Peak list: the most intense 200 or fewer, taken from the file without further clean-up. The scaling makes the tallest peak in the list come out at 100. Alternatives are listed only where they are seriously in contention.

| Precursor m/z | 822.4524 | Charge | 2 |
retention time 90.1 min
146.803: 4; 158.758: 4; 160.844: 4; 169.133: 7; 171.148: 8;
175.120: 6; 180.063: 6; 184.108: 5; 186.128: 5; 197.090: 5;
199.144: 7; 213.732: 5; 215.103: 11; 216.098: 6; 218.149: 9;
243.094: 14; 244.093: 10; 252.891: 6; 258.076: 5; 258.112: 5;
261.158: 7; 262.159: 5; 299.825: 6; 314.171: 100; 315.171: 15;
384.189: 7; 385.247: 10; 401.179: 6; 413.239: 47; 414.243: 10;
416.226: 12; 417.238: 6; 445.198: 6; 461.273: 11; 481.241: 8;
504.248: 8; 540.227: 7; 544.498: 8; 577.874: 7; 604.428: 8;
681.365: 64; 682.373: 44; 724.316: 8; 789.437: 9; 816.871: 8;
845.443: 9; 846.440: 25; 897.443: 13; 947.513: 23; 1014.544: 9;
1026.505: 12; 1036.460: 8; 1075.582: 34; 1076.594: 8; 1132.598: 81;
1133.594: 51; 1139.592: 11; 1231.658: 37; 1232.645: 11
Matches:
  VDVVVGGAGTGGTLSGVAK - very strong
Modified residues: none
Chemical formula: C70H122N20O25
Share of listed intensity explained: 54%
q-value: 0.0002
Taxon: Bdellovibrio bacteriovorus
Order not shown by the fragments: V1-D2, G7-A8, G9-T10, G11-L14, S15-V17, A18-K19
Ion assignments:
* 314.171 = b3
* 1132.598 = y14
* 1133.594 = y14 isotope
* 413.239 = b4
* 1231.658 = y15
* 1075.582 = y13
* 947.513 = y11
* 315.171 = b3 isotope
* 461.273 = y5
* 215.103 = b2
* 414.243 = b4 isotope
* 385.247 = a4
* 218.149 = y2
* 789.437 = y9
* 1076.594 = y13 isotope
* 171.148 = internal VV-CO
* 199.144 = internal VV
* 216.098 = internal GTG
* 197.090 = b2-H2O

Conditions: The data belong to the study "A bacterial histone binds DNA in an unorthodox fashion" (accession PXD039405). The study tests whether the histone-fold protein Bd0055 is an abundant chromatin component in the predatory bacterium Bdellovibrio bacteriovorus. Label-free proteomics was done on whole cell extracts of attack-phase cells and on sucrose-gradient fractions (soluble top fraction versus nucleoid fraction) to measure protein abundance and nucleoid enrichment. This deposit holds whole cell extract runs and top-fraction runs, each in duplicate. Recorded for this sample: organism: Bdellovibrio bacteriovorus; material: cells; extract: whole cell extract; method: Q Exactive, HCD, 120 min gradient. Proteins were proteolysed with trypsin. Tandem mass spectra were obtained by HCD.